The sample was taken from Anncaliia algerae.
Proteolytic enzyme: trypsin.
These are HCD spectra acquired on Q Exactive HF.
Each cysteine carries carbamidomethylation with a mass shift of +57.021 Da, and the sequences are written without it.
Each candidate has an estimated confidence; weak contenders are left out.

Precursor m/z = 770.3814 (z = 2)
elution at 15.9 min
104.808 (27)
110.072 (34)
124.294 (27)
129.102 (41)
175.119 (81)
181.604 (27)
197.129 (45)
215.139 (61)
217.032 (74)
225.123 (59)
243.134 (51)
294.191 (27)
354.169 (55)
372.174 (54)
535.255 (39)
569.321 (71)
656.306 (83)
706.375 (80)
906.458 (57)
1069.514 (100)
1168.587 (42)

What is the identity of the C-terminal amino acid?
R, that is, arginine.

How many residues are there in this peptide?
The peptide is 13 residues long.

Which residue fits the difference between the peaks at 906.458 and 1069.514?
Here the gap is 163.056, a match for tyrosine (Y) with its residue mass of 163.063.

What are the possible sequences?
ELEVYAEHGSLHR
Conf.: 0.99
Other contenders: -

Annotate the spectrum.
110.072 (imm H); 175.119 (y(1)); 215.139 (a(2)); 225.123 (b(2)-H2O); 243.134 (b(2)); 354.169 (b(3)-H2O); 372.174 (b(3)); 535.255 (y(9)^2); 569.321 (y(5)); 706.375 (y(6)); 906.458 (y(8)); 1069.514 (y(9)); 1168.587 (y(10))